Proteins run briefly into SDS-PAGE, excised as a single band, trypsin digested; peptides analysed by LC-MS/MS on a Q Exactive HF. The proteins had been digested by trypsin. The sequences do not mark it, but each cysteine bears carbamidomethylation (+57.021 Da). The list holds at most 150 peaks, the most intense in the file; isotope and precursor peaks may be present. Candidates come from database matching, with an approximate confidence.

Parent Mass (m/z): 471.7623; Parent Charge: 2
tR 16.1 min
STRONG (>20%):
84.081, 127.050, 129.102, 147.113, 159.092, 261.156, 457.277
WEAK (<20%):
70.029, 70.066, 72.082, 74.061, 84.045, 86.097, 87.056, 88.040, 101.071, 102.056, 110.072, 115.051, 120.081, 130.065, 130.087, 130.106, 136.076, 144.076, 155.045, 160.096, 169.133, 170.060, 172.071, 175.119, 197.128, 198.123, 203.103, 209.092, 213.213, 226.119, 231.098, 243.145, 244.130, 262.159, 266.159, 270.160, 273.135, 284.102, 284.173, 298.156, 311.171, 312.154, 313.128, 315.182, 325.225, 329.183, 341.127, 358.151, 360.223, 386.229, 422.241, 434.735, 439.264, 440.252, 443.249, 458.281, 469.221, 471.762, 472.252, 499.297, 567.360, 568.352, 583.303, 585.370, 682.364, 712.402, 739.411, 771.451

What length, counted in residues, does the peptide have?
It contains 8 residues.

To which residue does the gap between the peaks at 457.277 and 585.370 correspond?
The difference is 128.093, which corresponds to lysine (K), residue mass 128.095.

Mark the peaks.
imm P (70.066), imm V (72.082), imm K-NH3 (84.081), imm N (87.056), y1-H2O (129.102), y1-NH3 (130.087), y1-H2O M+1 (130.106), a2 (144.076), y1 (147.113), b2-NH3 (155.045), imm W (159.092), imm W M+1 (160.096), int PV-CO (169.133), b2 (172.071), int PV (197.128), y2-H2O (243.145), y2-NH3 (244.130), y2 (261.156), y2 M+1 (262.159), int PVN (311.171), int WK (315.182), int KPV (325.225), b3-NH3 (341.127), b3 (358.151), y3 (360.223), y6^2 (386.229), y7-NH3^2 (434.735), y4-H2O (439.264), y4-NH3 (440.252), y7^2 (443.249), y4 (457.277), y4 M+1 (458.281), b4-NH3 (469.221), parent^2 (471.762), b5 (583.303), y5 (585.370), b6 (682.364), y6 (771.451)

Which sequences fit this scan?
GNWKPVNK
How sure: 99%
Alternative assignments: none close

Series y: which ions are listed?
y1, y2, y3, y4, y5, y6 and y7.

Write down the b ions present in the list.
b2, b3, b5 and b6.